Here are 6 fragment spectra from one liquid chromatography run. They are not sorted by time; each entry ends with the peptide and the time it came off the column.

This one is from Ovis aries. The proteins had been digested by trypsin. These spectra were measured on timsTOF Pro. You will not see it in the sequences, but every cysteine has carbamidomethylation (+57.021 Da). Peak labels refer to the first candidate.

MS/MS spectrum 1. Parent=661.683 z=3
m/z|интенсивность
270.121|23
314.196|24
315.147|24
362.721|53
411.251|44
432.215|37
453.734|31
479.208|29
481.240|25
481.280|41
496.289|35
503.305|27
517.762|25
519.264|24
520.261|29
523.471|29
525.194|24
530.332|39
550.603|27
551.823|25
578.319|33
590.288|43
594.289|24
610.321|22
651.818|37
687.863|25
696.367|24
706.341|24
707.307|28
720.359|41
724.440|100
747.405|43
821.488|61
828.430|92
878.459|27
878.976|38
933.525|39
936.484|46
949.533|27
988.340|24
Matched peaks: 530.332 -> y_5 | 314.196 -> y_6++ | 724.440 -> y_7 | 362.721 -> y_7++ | 821.488 -> y_8 | 411.251 -> y_8++ | 949.533 -> y_9 | 696.367 -> y_12++ | 828.430 -> y_14++ | 720.359 -> b_6 | 687.863 -> y_12-NH3++ | 481.280 -> int PPSAK
Possible identities: {"LDVYTQWQQPPPSAKPK": "99%"}
Retention time: 24.9 min

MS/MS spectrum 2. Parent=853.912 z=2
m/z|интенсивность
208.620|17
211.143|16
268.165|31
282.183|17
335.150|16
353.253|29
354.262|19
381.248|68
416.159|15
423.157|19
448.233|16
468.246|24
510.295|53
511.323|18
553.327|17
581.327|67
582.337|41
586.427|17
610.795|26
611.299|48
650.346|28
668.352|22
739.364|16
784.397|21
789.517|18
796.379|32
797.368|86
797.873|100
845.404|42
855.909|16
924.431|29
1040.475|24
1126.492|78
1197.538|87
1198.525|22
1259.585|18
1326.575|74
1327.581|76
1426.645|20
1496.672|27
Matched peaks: 335.150 -> y_2 | 448.233 -> y_3 | 611.299 -> y_4 | 739.364 -> y_5 | 796.379 -> y_6 | 924.431 -> y_7 | 1126.492 -> y_9 | 1197.538 -> y_10 | 1326.575 -> y_11 | 1496.672 -> y_13 | 797.368 -> y_14++ | 211.143 -> b_2 | 282.183 -> b_3 | 381.248 -> b_4 | 510.295 -> b_5 | 581.327 -> b_6 | 668.352 -> b_7 | 1259.585 -> b_12 | 650.346 -> b_7-H2O | 353.253 -> a_4 | 845.404 -> precursor-NH3++ | 268.165 -> int PAV | 468.246 -> int PAVEA | 797.873 -> y_14++ isotope | 1327.581 -> y_11 isotope
Possible identities: {"LPAVEASDQGQYLCR": "99%"}
Retention time: 24.8 min

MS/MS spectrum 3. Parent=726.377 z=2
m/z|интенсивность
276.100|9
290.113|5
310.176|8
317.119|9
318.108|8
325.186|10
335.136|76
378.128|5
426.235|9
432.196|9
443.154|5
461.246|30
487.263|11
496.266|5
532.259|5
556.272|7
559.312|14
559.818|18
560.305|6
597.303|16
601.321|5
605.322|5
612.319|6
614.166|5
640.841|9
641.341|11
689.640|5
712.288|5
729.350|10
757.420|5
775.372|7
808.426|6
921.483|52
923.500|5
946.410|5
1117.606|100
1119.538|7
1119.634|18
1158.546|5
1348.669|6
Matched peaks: 310.176 -> y_2 | 597.303 -> y_4 | 921.483 -> y_7 | 461.246 -> y_7++ | 1117.606 -> y_9 | 559.312 -> y_9++ | 640.841 -> y_10++ | 335.136 -> b_3 | 317.119 -> b_3-H2O | 318.108 -> b_3-NH3 | 325.186 -> int VPQ | 426.235 -> int PQVT | 612.319 -> int PQVTW | 559.818 -> y_9++ isotope | 641.341 -> y_10++ isotope
Possible identities: {"NGYPVPQVTWYK": "90%"}
Retention time: 35.2 min

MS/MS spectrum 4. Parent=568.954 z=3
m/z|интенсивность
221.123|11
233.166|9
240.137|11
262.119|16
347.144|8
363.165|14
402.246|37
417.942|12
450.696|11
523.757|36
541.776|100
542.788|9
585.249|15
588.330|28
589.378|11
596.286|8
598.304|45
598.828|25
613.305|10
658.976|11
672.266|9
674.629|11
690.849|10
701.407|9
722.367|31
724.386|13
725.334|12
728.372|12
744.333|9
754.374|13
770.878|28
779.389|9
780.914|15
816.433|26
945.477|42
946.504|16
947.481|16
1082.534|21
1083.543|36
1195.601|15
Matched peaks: 402.246 -> y_3 | 588.330 -> y_4 | 701.407 -> y_5 | 816.433 -> y_6 | 945.477 -> y_7 | 1082.534 -> y_8 | 541.776 -> y_8++ | 1195.601 -> y_9 | 598.304 -> y_9++ | 722.367 -> y_11++ | 779.389 -> y_12++ | 262.119 -> b_2 | 363.165 -> b_3 | 770.878 -> y_12-NH3++
Possible identities: {"FNTFIHEDLWNIR": "99%"}
Retention time: 41.3 min

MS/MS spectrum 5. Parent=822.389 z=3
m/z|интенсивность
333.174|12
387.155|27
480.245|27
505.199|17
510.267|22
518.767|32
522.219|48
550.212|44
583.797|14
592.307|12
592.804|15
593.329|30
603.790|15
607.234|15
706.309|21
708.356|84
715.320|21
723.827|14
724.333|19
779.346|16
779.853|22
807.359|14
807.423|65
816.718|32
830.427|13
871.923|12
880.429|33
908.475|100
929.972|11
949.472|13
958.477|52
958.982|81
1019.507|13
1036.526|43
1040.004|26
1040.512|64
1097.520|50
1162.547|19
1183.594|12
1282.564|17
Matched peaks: 333.174 -> y_3 | 480.245 -> y_4 | 593.329 -> y_5 | 708.356 -> y_6 | 807.423 -> y_7 | 908.475 -> y_8 | 1036.526 -> y_9 | 518.767 -> y_9++ | 1183.594 -> y_10 | 592.307 -> y_10++ | 880.429 -> y_15++ | 929.972 -> y_16++ | 958.477 -> y_17++ | 1040.004 -> y_18++ | 1097.520 -> y_19++ | 387.155 -> b_4 | 550.212 -> b_5 | 607.234 -> b_6 | 706.309 -> b_7 | 807.359 -> b_8 | 1282.564 -> b_12 | 715.320 -> b_13++ | 779.346 -> b_14++ | 1019.507 -> y_9-NH3 | 583.797 -> y_10-NH3++ | 871.923 -> y_15-NH3++ | 949.472 -> y_17-H2O++ | 522.219 -> a_5 | 816.718 -> precursor-NH3+++ | 592.804 -> y_10++ isotope | 779.853 -> b_14++ isotope | 958.982 -> y_17++ isotope
Possible identities: {"AAEDYGVTKTDMFQTVDLFEGK": "99%"}
Retention time: 43.5 min

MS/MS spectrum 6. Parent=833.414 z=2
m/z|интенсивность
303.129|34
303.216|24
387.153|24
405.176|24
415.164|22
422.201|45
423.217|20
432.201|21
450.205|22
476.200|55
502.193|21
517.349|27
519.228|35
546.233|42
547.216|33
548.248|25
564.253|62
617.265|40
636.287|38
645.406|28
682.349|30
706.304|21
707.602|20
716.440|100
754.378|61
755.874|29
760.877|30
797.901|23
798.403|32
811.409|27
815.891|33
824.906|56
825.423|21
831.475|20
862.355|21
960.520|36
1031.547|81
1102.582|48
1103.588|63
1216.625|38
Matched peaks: 303.216 -> y_2 | 517.349 -> y_4 | 645.406 -> y_5 | 716.440 -> y_6 | 831.475 -> y_7 | 960.520 -> y_8 | 1031.547 -> y_9 | 1102.582 -> y_10 | 1216.625 -> y_11 | 682.349 -> y_12++ | 754.378 -> y_14++ | 797.901 -> y_15++ | 303.129 -> b_4 | 450.205 -> b_5 | 706.304 -> b_8 | 546.233 -> b_6-H2O | 547.216 -> b_6-NH3 | 617.265 -> b_7-H2O | 422.201 -> a_5 | 824.906 -> precursor-NH3++ | 387.153 -> int AAED | 798.403 -> y_15++ isotope | 1103.588 -> y_10 isotope
Possible identities: {"ASSGFNAAEDAQTLRK": "99%"}
Retention time: 15.6 min